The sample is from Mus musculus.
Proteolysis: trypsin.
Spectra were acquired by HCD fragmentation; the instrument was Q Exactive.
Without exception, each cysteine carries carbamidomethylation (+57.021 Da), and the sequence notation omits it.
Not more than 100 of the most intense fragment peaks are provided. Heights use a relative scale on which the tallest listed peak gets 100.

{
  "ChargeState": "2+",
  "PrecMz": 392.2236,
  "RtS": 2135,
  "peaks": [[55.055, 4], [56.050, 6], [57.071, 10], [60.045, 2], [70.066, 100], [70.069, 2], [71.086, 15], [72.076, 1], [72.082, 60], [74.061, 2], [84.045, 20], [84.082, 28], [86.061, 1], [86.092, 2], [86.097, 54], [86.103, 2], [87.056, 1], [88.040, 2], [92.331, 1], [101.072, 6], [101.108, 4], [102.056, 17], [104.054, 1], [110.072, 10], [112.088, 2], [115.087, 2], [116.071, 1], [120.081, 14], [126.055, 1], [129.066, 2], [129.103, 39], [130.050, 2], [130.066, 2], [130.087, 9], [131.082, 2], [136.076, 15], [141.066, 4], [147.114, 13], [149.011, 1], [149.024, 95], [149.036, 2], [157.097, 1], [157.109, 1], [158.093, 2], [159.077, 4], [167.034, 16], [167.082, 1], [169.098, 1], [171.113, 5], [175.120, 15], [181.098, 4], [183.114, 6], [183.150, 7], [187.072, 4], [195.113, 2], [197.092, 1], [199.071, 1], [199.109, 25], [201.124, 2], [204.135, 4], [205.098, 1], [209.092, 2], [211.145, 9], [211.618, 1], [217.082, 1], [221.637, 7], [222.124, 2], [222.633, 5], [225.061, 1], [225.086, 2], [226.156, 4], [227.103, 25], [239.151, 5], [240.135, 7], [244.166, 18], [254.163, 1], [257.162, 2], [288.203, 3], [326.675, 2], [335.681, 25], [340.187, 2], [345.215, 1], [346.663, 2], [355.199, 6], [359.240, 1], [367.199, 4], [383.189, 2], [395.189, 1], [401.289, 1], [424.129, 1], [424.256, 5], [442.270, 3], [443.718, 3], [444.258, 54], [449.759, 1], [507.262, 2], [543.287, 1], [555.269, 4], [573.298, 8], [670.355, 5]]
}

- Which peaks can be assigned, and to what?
  70.066 (immonium P), 74.061 (immonium T), 84.045 (immonium E-H2O), 86.097 (immonium L/I), 102.056 (immonium E), 112.088 (immonium R-NH3), 157.109 (y1-H2O), 158.093 (y1-NH3), 175.120 (y1), 183.150 (a2), 211.145 (b2), 222.633 (y4++), 326.675 (y6-H2O++), 335.681 (y6++), 340.187 (b3), 444.258 (y4), 573.298 (y5), 670.355 (y6)

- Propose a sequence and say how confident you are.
  LPEPATR
Confidence: highly likely

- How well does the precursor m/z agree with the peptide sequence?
  By calculation the m/z is 392.2216, which means an error of +5.1 ppm.